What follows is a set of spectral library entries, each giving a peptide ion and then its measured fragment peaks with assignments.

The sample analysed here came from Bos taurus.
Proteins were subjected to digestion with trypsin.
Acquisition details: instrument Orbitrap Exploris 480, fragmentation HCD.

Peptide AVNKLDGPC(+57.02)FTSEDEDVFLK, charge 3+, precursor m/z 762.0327
110.071	103,
120.081	999 immonium F,
129.102	310 y1-H2O,
130.086	95 y1-NH3,
133.043	77 immonium C(cam),
136.076	200,
143.118	619 a2,
147.113	175 y1,
159.092	357,
171.113	262 b2,
175.086	132,
181.097	96,
183.113	79,
185.165	188,
189.087	80,
199.108	89,
201.123	244,
203.102	101,
213.160	152,
226.118	88,
229.118	102,
235.107	75,
243.146	84,
260.197	103 y2,
300.155	153,
300.191	140,
304.129	92,
306.160	238,
316.129	462,
332.125	79,
334.156	485,
398.169	87,
407.265	163 y3,
411.223	108,
413.239	145,
415.161	134,
415.198	275,
421.187	176,
433.173	123,
445.210	75,
463.196	511,
506.334	96 y4,
525.697	95,
532.218	218,
534.276	81,
550.229	428,
562.268	144,
631.289	82,
641.360	102 b6,
649.301	145,
663.313	84,
698.383	141 b7,
750.413	82,
757.366	85,
865.431	181 y7,
953.441	137,
954.442	154,
955.464	138 b9,
994.471	135 y8,
1056.311	149,
1081.504	294 y9,
1182.555	258 y10,
1329.615	91 y11,
1361.633	77
P(correct): 99%

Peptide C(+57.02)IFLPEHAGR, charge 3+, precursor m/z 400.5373
110.071	231 immonium H,
112.087	81 immonium R-NH3,
116.017	50,
120.081	999 immonium F,
129.102	208,
130.086	77,
132.102	76,
133.043	186 a1,
136.076	245,
143.118	307,
144.081	172,
147.113	157,
155.118	62,
158.092	47 y1-NH3,
161.038	132,
171.092	99,
171.113	123,
173.129	52,
175.119	202 y1,
183.149	65,
185.128	59,
185.165	943,
189.123	145,
199.107	72,
201.105	71,
201.123	72,
211.144	49,
213.160	358,
215.139	47,
220.622	146 y4^2,
227.103	53,
229.101	100,
233.165	241,
242.186	79,
246.127	524 a2,
260.197	45,
261.160	46,
270.181	85,
274.121	56 b2,
284.176	46,
288.203	62,
302.208	79,
303.177	108 y3,
322.114	53,
333.669	467 y6^2,
341.612	98,
347.230	64,
364.614	184,
387.270	66,
390.212	46 y7^2,
433.255	62,
434.670	58,
440.236	241 y4,
476.297	47,
479.195	181,
486.338	70,
531.257	48,
535.737	128,
548.282	531,
569.278	116 y5,
630.420	133,
666.331	504 y6,
701.458	138,
702.380	49
P(correct): 99%

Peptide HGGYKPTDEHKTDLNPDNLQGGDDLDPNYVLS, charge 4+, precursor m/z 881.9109
110.071	236 immonium H,
126.055	81,
129.102	120,
136.076	999 immonium Y,
138.055	130,
167.082	76,
184.108	82 internal NP-CO,
185.165	109 internal VL-CO,
195.088	153 b2,
204.087	99,
212.103	623 internal NP,
213.087	72 internal PD,
213.160	74 internal VL,
219.134	300 y2,
327.130	189 internal NPD,
347.172	104,
375.166	218 internal PNY,
415.173	82 b4,
474.235	90 internal PNYV,
543.266	112 b5,
573.215	77,
625.800	75 b11^2,
635.961	113 b17^3,
636.297	185 b17^3 iso1,
668.303	127,
673.975	203 b18^3,
701.276	74,
706.002	98,
711.671	222 b19^3,
717.349	75,
733.839	97 b13^2,
749.016	111,
754.353	99 b20^3,
790.377	113 b14^2,
830.715	80 b23^3,
831.385	109,
838.395	106,
847.399	525 b15^2,
850.947	84,
856.396	92 b8,
863.390	69,
869.058	133 b24^3,
873.904	74,
912.372	90,
939.091	86,
945.094	434 b26^3,
947.378	85,
953.439	135 b17^2,
977.443	112 b27^3,
1001.954	98 b18-NH3^2,
1010.458	285 b18^2,
1015.456	121 b28^3,
1058.997	78,
1067.003	245 b19^2,
1122.519	73 b20-NH3^2,
1123.509	80,
1131.027	172 b20^2,
1140.486	148,
1160.025	104,
1177.626	86,
1241.036	76,
1359.627	76 b25^2,
1408.136	87 b26-H2O^2,
1417.135	247 b26^2
P(correct): 99%

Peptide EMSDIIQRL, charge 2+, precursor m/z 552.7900
110.071	193,
120.081	330,
129.102	266,
130.086	47,
131.118	64,
136.076	387,
143.118	52,
147.113	100,
159.092	43,
167.081	499,
173.128	130,
175.119	176,
183.149	85,
185.092	497,
187.108	64,
199.180	72 internal II-CO,
201.123	170,
203.066	137 internal SD,
207.113	86,
211.144	56,
213.087	54,
215.085	138,
215.139	221,
223.107	200,
227.175	46 internal II,
229.154	85,
233.095	549 a2,
242.150	55 internal IQ,
243.080	209 b2-H2O,
244.165	98,
246.127	119,
249.160	102,
261.090	94 b2,
274.122	114,
288.203	173 y2,
292.133	43,
303.177	67,
314.132	48,
316.150	103 internal SDI,
330.112	87 b3-H2O,
381.121	62,
381.225	42,
398.251	48 y3-H2O,
399.234	82 y3-NH3,
403.735	80,
416.261	554 y3,
427.128	154,
429.161	225,
445.138	206 b4-H2O,
462.732	49,
500.237	57,
526.770	51,
528.230	146,
529.346	999 y4,
530.228	68,
641.316	52,
642.430	509 y5,
691.349	291,
713.394	46,
731.404	123,
757.457	335 y6,
772.880	204,
844.489	970 y7,
893.473	46
P(correct): 99%